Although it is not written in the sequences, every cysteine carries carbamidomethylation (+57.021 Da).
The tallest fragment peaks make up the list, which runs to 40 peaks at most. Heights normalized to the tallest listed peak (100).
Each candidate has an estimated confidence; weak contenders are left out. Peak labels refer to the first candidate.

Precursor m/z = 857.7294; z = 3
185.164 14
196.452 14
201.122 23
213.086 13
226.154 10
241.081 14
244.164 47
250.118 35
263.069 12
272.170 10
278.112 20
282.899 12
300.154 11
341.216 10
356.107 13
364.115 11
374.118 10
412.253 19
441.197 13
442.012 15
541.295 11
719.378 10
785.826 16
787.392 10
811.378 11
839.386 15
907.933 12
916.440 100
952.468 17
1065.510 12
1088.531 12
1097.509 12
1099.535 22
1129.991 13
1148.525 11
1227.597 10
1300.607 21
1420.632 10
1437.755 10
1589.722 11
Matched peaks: 213.086 = internal-PD, 226.154 = y(2)-H2O, 244.164 = y(2), 250.118 = a(2), 263.069 = internal-DM[Oxidation], 278.112 = b(2), 364.115 = internal-TDM[Oxidation], 412.253 = y(4), 541.295 = y(5), 811.378 = y(14)^2, 907.933 = y(16)-NH3^2, 916.440 = y(16)^2, 1088.531 = y(9), 1300.607 = y(11)
Putative IDs:
  NYTDM[Oxidation]VPLGTYPDERFDEPAPK | 90%
Mods: oxidation on M5 | Mass error: +1.1 ppm | Intensity explained: 50% | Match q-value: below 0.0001 | Protein match: Uncharacterized protein (LOC115573999, A0A671WVG5) | Residues: 632-653 | Neutral mass: 2570.166 Da | Order not fixed by the main ion series: N1-Y2, T3-V6, P7-L8, G9-Y11, P12-D13, E14-D17, P19-A20, P21-K22

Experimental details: Taxonomy: Sparus aurata. The proteins underwent trypsin digestion. Note that the instrument was Q Exactive.